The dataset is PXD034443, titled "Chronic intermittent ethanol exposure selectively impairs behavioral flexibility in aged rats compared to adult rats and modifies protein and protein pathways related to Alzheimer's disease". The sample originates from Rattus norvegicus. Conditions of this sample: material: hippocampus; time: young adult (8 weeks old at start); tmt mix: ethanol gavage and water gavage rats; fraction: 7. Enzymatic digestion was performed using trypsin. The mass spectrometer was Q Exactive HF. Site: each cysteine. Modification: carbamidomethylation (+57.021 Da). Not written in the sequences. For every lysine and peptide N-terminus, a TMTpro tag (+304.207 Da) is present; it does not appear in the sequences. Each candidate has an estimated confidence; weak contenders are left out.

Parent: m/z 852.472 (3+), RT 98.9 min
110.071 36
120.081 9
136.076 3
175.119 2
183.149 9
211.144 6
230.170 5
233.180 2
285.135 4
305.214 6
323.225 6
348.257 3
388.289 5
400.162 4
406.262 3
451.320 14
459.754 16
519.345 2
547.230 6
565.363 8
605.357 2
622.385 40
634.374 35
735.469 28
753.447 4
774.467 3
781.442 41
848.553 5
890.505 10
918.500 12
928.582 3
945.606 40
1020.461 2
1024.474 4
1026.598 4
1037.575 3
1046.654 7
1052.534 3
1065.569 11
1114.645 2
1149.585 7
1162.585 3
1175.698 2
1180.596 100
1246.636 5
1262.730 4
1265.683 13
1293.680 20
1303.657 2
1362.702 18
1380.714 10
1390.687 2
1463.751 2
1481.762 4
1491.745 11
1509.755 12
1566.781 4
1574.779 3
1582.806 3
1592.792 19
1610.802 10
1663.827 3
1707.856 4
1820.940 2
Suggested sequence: TLDFHFDISETPIIGNK
Estimated probability: 0.99
Modified residues: only the fixed ones
Molecular formula: C105[13C]14H185N23[15N]4O34
Matched intensity: 89%
Bond coverage: 16 of 16
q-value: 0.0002
Order taken from the database: none
Explained peaks: {"H immonium": 110.071, "F immonium": 120.081, "PI-CO internal": 183.149, "PI internal": 211.144, "FH internal": 285.135, "cleaved tag": 305.214, "DFH internal": 400.162, "b1": 406.262, "y1": 451.320, "b5 2+": 459.754, "b2": 519.345, "DFHF internal": 547.230, "y2": 565.363, "y3-NH3": 605.357, "y3": 622.385, "b3": 634.374, "y4": 735.469, "a4": 753.447, "b4": 781.442, "y5": 848.553, "a5": 890.505, "b5": 918.500, "y6-NH3": 928.582, "y6": 945.606, "a6": 1037.575, "y7": 1046.654, "b6": 1065.569, "b7-H2O": 1162.585, "y8": 1175.698, "b7": 1180.596, "y9": 1262.730, "a8": 1265.683, "b8": 1293.680, "b9-H2O": 1362.702, "b9": 1380.714, "a10": 1481.762, "b10-H2O": 1491.745, "b10": 1509.755, "a11": 1582.806, "b11-H2O": 1592.792, "b11": 1610.802, "b12": 1707.856, "b13": 1820.940}